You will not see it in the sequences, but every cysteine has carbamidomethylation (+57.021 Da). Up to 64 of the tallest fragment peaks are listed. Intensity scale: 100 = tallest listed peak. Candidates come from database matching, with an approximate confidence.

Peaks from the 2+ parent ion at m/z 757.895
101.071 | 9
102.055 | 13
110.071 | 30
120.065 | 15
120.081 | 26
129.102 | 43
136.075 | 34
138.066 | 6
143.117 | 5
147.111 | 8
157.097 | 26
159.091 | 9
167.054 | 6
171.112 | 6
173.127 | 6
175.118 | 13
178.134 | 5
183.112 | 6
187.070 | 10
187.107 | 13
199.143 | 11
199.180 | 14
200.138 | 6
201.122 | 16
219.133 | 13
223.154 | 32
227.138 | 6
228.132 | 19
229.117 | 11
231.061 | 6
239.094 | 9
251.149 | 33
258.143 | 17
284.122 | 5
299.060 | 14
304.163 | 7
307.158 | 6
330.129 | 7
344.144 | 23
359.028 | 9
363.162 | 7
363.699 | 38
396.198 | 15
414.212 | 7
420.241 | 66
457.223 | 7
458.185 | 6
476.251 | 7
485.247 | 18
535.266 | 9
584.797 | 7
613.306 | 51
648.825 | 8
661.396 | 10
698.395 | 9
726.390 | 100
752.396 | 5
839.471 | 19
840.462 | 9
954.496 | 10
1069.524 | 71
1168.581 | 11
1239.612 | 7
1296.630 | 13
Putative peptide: HIYAQLIDDVAGVT
Certainty: 0.99
Molecular formula: C68H107N17O22 | Calculated monoisotopic mass: 1513.7777 Da | Cleavages seen: 12 of 13 | Neutral mass: 1513.775 Da | Termini: one end was not made by the enzyme | Residues whose order the peaks leave open: H1-I2
Annotated peaks: 726.390 [b6+], 1069.524 [b9+], 420.241 [b7++], 613.306 [b5+], 129.102 [internal GV-CO], 136.075 [Imm-Y], 251.149 [b2+], 223.154 [a2+], 110.071 [Imm-H], 157.097 [internal GV], 344.144 [internal IDD], 839.471 [b7+], 228.132 [internal VAG], 485.247 [b4+], 258.143 [y3-H2O+], 201.122 [y2-H2O+], 396.198 [b3-H2O+], 120.065 [y1+], 219.133 [y2+], 1296.630 [b12+], 102.055 [y1-H2O+], 1168.581 [b10+], 229.117 [internal ID], 954.496 [b8+], 101.071 [Imm-Q], 698.395 [a6+], 535.266 [b9++], 648.825 [b12++], 414.212 [b3+], 457.223 [internal LIDD], 1239.612 [b11+], 363.162 [internal YAQ], 330.129 [internal DDV], 584.797 [b10++], 231.061 [internal DD], 171.112 [internal VA], 143.117 [internal VA-CO]

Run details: Digestion: trypsin. The instrument was Q Exactive, and the fragmentation method was HCD.